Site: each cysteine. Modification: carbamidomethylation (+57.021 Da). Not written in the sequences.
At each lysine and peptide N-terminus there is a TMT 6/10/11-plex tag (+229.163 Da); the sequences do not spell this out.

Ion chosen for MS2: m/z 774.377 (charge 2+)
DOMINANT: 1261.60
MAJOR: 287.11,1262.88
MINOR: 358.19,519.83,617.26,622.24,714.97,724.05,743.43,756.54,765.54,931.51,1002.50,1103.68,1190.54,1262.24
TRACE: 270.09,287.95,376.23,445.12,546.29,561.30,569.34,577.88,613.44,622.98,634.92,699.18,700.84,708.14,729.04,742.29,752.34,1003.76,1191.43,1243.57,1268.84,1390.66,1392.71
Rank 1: QLGCGWATSAPGN
ID confidence: very strong
Monoisotopic mass: 1546.7401 Da
Intensity explained: 57%
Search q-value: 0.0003
Protein: Scavenger receptor cysteine-rich domain-containing protein DMBT1 (DMBT1, Q9UGM3)
Species: Homo sapiens
Ion assignments:
ion	m/z
y3	287.11
y5	445.12
y6	546.29
y7	617.26
b6	931.51
b8	1103.68
b10	1261.60
y3-NH3	270.09
b10-H2O	1243.57
y12 or b9	1190.54
p-H2O++	765.54

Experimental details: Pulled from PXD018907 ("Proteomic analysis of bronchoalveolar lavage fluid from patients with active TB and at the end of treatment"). Taxonomy: Homo sapiens. BALF supernatant filtered, concentrated, albumin/IgG depleted, acetone precipitated, FASP trypsin digestion, TMT 10-plex labelling, pooled, C18 StageTip high-pH fractionation (10 fractions); nanoLC C18, Orbitrap Fusion Lumos, positive DDA SPS-MS3. Conditions of this sample: material: bronchoalveolar lavage fluid supernatant; mixed groups: active TB pretreatment and end of treatment in one TMT set; extract: albumin and IgG depleted, C18 StageTip fractionated peptides; fraction: fraction 4. The enzyme used for digestion was trypsin. The peptide ions were fragmented by CID; the mass spectrometer was Orbitrap Fusion Lumos. Low-resolution MS/MS; allow 0.5 m/z on fragment masses.